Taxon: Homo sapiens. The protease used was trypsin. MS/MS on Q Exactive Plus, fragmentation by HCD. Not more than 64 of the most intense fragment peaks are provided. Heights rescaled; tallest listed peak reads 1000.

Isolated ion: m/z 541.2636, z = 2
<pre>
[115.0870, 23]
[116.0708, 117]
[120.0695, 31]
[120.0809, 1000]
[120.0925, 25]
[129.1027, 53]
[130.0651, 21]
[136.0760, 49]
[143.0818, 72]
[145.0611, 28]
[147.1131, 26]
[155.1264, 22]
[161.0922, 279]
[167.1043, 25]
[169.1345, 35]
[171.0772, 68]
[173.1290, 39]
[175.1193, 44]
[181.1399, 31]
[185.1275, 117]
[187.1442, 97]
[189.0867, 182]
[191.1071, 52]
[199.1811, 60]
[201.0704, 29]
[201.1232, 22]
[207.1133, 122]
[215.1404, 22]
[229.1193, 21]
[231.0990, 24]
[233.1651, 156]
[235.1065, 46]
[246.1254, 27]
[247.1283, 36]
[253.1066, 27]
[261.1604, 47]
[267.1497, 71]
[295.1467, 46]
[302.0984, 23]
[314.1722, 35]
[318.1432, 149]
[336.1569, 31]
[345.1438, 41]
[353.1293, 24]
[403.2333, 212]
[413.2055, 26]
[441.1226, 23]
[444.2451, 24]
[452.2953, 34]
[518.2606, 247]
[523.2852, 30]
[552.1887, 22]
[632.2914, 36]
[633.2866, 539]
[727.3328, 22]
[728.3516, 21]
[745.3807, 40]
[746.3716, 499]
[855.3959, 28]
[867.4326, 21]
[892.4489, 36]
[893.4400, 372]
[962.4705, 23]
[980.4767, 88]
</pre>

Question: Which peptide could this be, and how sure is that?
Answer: TSFLDDAFR(+10)
Confidence: 0.99

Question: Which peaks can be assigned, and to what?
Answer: 120.0809 F immonium, 161.0922 a(2), 171.0772 b(2)-H2O, 185.1275 y(1), 189.0867 b(2), 201.1232 internal-LD-CO, 207.1133 internal-SF-CO, 229.1193 internal-LD, 233.1651 internal-FL-CO, 235.1065 internal-SF, 261.1604 internal-FL, 302.0984 internal-DDA, 318.1432 b(3)-H2O, 336.1569 b(3), 403.2333 y(3), 518.2606 y(4), 633.2866 y(5), 746.3716 y(6), 893.4400 y(7), 962.4705 y(8)-H2O, 980.4767 y(8)